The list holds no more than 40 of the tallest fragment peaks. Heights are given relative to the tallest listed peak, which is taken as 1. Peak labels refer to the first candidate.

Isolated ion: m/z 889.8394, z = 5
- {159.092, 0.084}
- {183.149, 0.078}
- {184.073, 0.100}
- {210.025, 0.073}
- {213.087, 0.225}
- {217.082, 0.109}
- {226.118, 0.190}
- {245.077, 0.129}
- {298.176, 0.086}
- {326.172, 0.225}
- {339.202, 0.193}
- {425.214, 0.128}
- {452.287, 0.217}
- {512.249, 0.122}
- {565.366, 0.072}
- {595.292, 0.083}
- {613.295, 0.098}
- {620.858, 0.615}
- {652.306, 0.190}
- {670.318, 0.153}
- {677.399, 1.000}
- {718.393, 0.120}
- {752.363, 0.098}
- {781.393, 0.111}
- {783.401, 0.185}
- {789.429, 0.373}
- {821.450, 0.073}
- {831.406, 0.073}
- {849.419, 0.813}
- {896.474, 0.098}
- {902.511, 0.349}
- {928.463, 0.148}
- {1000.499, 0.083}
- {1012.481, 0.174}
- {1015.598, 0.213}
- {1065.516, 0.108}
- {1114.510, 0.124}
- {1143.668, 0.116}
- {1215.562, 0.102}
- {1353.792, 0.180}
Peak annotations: none made
Proposed peptide: no reliable match

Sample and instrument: Taxonomy: Salmo salar. Plasma diluted to 40 µg protein, in-solution trypsin digestion, ZipTip C18 cleanup; nanoLC on 50 cm Acclaim PepMap C18 coupled to Q Exactive, DDA top-10 HCD, label-free MS1 quantification with MaxQuant. Recorded for this sample: material: blood plasma. Enzyme used for proteolysis: trypsin. Instrument = Q Exactive.